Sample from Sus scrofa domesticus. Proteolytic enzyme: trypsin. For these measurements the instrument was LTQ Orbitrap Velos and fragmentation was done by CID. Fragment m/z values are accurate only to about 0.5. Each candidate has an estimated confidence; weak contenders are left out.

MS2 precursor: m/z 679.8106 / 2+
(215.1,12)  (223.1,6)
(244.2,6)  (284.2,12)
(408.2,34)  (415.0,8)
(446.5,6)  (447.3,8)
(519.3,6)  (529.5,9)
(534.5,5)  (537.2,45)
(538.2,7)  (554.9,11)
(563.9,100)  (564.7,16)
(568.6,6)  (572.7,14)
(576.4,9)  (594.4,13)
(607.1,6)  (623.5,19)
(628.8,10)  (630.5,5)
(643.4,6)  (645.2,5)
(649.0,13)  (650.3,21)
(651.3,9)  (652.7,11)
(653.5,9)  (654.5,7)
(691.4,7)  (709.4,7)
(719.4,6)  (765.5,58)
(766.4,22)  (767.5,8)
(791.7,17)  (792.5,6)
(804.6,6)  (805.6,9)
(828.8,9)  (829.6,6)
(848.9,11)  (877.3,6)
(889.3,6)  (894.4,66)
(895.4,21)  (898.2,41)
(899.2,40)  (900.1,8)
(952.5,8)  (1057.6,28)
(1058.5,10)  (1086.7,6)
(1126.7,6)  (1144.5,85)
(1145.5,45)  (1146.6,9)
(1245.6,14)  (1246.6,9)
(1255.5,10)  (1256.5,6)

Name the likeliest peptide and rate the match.
1. LTSYEDLEC[+57.0215]TK (99%)

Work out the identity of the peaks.
408.2 -> y_3; 537.2 -> y_4; 650.3 -> y_5; 765.5 -> y_6; 894.4 -> y_7; 1057.6 -> y_8; 529.5 -> y_8(2+); 1144.5 -> y_9; 572.7 -> y_9(2+); 1245.6 -> y_10; 623.5 -> y_10(2+); 215.1 -> b_2; 594.4 -> b_5; 709.4 -> b_6; 519.3 -> y_4-H2O; 1126.7 -> y_9-H2O; 563.9 -> y_9-H2O(2+); 284.2 -> b_3-H2O; 447.3 -> b_4-H2O; 576.4 -> b_5-H2O; 691.4 -> b_6-H2O; 804.6 -> b_7-H2O; 538.2 -> y_4 M+1; 651.3 -> y_5 M+1; 766.4 -> y_6 M+1; 895.4 -> y_7 M+1; 1058.5 -> y_8 M+1; 1145.5 -> y_9 M+1; 1246.6 -> y_10 M+1